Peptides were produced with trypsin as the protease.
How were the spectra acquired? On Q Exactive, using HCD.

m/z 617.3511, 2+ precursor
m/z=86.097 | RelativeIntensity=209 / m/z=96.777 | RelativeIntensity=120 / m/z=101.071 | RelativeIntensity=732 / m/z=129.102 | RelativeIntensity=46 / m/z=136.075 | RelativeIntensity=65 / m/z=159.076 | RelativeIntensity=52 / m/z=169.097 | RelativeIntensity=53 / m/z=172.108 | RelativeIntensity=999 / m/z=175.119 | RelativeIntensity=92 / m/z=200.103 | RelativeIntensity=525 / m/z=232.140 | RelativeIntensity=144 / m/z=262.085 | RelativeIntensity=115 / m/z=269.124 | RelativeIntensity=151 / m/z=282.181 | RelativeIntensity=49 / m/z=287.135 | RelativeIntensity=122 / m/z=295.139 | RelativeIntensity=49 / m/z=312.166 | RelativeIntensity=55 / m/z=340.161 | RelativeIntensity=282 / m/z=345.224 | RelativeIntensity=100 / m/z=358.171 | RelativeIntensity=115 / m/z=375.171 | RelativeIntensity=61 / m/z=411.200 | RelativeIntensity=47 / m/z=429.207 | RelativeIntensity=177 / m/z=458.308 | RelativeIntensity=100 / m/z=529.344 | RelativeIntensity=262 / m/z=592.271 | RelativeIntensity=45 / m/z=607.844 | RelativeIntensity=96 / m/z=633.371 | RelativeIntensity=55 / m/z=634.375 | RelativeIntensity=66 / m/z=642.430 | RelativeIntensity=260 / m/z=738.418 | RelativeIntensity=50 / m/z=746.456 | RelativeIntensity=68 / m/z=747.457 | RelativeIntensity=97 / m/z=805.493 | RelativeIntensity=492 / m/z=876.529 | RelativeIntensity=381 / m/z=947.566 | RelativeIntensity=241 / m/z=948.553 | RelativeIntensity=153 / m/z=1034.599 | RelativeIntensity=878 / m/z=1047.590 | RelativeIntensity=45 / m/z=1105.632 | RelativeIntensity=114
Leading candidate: (+57.02)-AASAAYLALLGR
Certainty: favoured, 80%
Could also be: none
Annotation:
172.108,a2
1034.599,y10
101.071,a1
200.103,b2
805.493,y7
876.529,y8
340.161,b4-18
529.344,y5
642.430,y6
947.566,y9
86.097,Imm-L/I
429.207,b5
269.124,b3-18
232.140,y2
287.135,b3
358.171,b4
1105.632,y11
345.224,y3
458.308,y4
175.119,y1
136.075,Imm-Y
159.076,internal-AS
411.200,b5-18
592.271,b6